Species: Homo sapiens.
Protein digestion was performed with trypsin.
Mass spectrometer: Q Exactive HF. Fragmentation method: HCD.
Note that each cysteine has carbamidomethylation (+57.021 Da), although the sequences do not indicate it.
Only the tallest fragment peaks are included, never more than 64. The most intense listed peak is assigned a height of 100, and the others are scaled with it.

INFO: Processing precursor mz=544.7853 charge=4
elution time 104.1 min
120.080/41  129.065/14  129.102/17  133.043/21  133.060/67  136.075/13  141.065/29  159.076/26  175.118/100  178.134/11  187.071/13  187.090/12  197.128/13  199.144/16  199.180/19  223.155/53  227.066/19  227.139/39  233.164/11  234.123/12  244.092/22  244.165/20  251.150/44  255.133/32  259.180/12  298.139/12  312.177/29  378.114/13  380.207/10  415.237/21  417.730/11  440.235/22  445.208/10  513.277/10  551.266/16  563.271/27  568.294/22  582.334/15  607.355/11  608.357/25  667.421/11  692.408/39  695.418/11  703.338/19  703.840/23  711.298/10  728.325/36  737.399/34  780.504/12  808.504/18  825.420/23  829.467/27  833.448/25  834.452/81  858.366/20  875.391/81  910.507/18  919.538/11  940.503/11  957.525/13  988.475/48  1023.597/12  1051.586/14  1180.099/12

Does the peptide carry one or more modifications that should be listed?
None.

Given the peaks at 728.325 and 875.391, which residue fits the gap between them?
The spacing comes out at 147.066. That corresponds to phenylalanine (F), residue mass 147.068.

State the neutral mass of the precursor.
Mass (neutral) 2175.112 Da, computed as (m/z − 1.00728) × 4.

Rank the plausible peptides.
DQLRPSQLLHLFCQQHR
Estimated probability: 0.99
Other candidates: -

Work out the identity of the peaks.
ion	m/z
imm F	120.08
imm C(cam)	133.04
y1	175.12
b2-NH3	227.07
b2	244.09
y2	312.18
y3	440.24
b4	513.28
y4-NH3	551.27
y8(2+)	563.27
y4	568.29
y5-NH3	711.30
y5	728.33
b7	825.42
y6-NH3	858.37
y6	875.39
y7	988.48
a9	1023.60
b9	1051.59

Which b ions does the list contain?
b2, b4, b7 and b9.

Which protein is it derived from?
Dysferlin (DYSF, O75923), residues 1694 to 1710.

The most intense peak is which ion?
The ion y1 accounts for m/z 175.118: the last residue (R), charge 1+.

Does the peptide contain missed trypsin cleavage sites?
Missed sites: 0.